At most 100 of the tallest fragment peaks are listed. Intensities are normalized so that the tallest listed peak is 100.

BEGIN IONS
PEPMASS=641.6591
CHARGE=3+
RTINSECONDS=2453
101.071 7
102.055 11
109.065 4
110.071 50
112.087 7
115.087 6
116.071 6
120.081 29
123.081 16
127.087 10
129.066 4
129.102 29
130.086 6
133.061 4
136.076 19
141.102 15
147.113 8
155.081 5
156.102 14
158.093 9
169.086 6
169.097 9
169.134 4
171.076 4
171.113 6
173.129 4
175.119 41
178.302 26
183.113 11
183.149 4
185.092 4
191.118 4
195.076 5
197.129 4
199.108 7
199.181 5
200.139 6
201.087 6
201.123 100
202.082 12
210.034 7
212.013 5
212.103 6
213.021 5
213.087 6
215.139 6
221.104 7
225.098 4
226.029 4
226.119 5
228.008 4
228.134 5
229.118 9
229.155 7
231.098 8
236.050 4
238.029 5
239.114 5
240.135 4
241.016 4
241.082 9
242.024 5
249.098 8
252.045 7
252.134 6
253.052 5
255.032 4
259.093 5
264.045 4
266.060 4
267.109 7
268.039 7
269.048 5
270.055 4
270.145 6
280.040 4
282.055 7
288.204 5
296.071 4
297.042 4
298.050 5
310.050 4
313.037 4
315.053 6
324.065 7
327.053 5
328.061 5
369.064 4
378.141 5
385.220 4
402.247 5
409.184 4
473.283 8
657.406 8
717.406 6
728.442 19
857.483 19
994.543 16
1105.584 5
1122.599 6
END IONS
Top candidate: DIEESNIQHEAALANLR
Confidence in the match: 0.99
Next best: none
Elemental formula: C80H131N25O30; Mass error: +3.2 ppm; Intensity explained: 37%; Bonds covered: 10 of 16; Order not shown by the fragments: D1-I2, E3-I7, A12-L13
Fragment annotation: 101.071 immonium Q | 102.055 immonium E | 110.071 immonium H | 112.087 immonium R-NH3 | 158.093 y1-NH3 | 175.119 y1 | 201.123 a2 | 229.118 b2 | 288.204 y2 | 385.220 y3-NH3 | 402.247 y3 | 409.184 internal HEAA | 473.283 y4 | 657.406 y6 | 728.442 y7 | 857.483 y8 | 994.543 y9 | 1105.584 y10-NH3 | 1122.599 y10

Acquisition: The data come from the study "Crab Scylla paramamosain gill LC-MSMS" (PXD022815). Species of origin: Scylla paramamosain. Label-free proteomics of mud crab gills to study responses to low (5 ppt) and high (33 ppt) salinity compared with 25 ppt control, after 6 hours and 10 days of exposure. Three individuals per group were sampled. The protease here was trypsin. Measured on Orbitrap Fusion Lumos (HCD).